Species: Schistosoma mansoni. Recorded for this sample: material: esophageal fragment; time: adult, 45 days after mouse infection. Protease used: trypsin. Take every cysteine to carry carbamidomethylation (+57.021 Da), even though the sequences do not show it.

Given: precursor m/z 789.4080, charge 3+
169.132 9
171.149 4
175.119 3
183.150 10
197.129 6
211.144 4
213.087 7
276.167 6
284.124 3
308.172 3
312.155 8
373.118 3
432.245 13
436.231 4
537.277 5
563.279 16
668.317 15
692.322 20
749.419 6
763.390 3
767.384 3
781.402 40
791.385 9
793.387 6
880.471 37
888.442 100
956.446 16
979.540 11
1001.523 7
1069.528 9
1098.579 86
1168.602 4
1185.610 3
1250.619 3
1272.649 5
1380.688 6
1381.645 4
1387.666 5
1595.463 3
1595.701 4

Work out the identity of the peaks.
int. PV-CO	169.132
y1+	175.119
int. PL-CO	183.150
int. PV	197.129
int. PL	211.144
y2+	276.167
b3+	308.172
b4+	436.231
b5+	537.277
y5+	563.279
b6+	668.317
y6+	692.322
b7-H2O+	763.390
b7+	781.402
y7+	791.385
b8+	880.471
y8+	888.442
b9+	979.540
y9+	1001.523
y10+	1098.579
y11+	1185.610
b12-H2O+	1250.619
y12+	1272.649
y13+	1387.666

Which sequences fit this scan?
VAHQTMIVVDSSPLPVEGTETR, probability 0.99
Probably mixed in: VVPDVIYTQPYER, 2+, precursor 789.91. Ions: y6+ 793.387, y7+ 956.446, y8+ 1069.528, y9+ 1168.602, y11+ 1380.688